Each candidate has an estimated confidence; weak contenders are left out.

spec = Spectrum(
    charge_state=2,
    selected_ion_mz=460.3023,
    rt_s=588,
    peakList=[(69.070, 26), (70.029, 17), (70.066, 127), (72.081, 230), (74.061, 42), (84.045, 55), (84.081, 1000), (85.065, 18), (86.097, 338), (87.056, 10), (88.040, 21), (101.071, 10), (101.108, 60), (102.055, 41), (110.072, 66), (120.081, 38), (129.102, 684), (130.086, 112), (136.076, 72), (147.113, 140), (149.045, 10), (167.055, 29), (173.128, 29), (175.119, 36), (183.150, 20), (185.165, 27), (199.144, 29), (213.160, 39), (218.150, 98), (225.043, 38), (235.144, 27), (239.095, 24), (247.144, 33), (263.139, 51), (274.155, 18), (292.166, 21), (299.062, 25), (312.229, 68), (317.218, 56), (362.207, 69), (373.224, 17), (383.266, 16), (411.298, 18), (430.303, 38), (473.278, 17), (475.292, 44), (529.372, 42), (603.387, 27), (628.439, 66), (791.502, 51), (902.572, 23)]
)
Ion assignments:
147.113 → y1 +K
218.150 → y2 +A
317.218 → y3 +V
430.303 → y4 +L
529.372 → y5 +V
628.439 → y6 +V
791.502 → y7 +Y
292.166 → b2 +KY
603.387 → b5 +VVL
129.102 → y1-H2O
130.086 → y1-NH3
274.155 → b2-H2O
373.224 → b3-H2O
473.278 → b4-NH3
101.108 → a1
312.229 → VVL internal
362.207 → YVV internal
383.266 → VLVA internal
411.298 → VVLV internal
475.292 → YVVL internal
72.081 → imm V
84.081 → imm K-NH3
86.097 → imm L/I
136.076 → imm Y
Possible sequences:
1. KYVVLVAK (prob. 99%)
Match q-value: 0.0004
From protein: 40S ribosomal protein S7 (PF3D7_1302800, Q8IET7)
Organism: Plasmodium falciparum
Measured neutral mass: 918.590 Da
Order not fixed by the main ion series: none

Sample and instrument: The sample under study is from Plasmodium falciparum 3D7. The study asks whether Plasmodium falciparum has a Mediator complex. It identifies interaction partners of the conserved Mediator subunit PfMed31 by co-immunoprecipitation of HA-tagged PfMed31 from parasites, followed by mass spectrometry. Only one pull-down run is deposited. Co-immunoprecipitation of HA-tagged PfMed31 from P. falciparum 3D7 parasites; bound proteins analysed by LC-MS/MS on a Q Exactive. Experimental condition: strain: 3D7; genotype: PfMed31 HA-tagged; treatment: bait: PfMed31-HA. Proteins were proteolysed with trypsin. The experiment used Q Exactive as its mass spectrometer.